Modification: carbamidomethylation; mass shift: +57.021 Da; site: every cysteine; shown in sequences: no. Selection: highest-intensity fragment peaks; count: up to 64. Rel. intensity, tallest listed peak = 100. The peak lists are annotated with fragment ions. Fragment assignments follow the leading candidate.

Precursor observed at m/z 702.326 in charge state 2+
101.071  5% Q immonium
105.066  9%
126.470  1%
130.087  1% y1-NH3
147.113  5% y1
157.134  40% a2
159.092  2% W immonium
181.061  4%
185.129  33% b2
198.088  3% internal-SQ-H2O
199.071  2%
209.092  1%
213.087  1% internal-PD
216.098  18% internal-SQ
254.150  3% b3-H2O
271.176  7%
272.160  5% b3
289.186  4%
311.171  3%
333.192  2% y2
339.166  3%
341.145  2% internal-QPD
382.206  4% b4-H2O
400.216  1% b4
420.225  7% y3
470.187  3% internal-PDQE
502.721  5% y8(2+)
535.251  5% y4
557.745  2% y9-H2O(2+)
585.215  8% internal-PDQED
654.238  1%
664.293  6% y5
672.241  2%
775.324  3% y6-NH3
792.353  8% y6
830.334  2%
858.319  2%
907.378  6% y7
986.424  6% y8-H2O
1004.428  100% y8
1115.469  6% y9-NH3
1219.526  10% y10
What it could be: {"ALSQPDQEDSWK": 0.99}
Modified residues: none | Backbone bonds with an ion: 10 of 11 | Species: Sordaria macrospora | Precursor neutral mass: 1402.637 Da | Cleavage: one end was not made by the enzyme

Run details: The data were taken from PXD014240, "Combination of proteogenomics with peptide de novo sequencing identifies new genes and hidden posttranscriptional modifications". Derived from Sordaria macrospora. Conditions of this sample: strain: R19027 (wild type); genotype: wild type; genome: PRJNA391581; material: mycelium; time: 7 days; medium: BMM liquid medium; method: trypsin digestion, pH 8. Digested with trypsin.